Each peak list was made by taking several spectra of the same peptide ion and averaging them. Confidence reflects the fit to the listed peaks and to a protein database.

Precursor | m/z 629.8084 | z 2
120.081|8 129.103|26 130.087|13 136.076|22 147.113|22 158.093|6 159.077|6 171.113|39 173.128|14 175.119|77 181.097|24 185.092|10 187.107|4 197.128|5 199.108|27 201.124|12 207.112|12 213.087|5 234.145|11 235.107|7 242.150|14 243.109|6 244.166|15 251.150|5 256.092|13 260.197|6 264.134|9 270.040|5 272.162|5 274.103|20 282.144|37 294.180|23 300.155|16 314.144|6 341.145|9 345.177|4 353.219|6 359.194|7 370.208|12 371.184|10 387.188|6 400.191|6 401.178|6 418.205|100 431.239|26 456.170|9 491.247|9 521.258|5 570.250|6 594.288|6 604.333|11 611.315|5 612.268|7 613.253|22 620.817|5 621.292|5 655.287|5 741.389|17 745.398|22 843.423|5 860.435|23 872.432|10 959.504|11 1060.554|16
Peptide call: ASDLMHLEQSK, 99%
Mods: none | Formula: C52H87N15O19S | Bond coverage: 9 of 10 | Stretches of unproven order: E8-Q9
Annotation:
147.113 → y1
234.145 → y2
491.247 → y4
604.333 → y5
741.389 → y6
872.432 → y7
594.288 → y10++
159.077 → b2
274.103 → b3
387.188 → b4
655.287 → b6
129.103 → y1-H2O
130.087 → y1-NH3
345.177 → y3-NH3
256.092 → b3-H2O
359.194 → a4
621.292 → precursor-NH3++

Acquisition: The sample analysed here came from Escherichia coli. How were the ions fragmented? By HCD.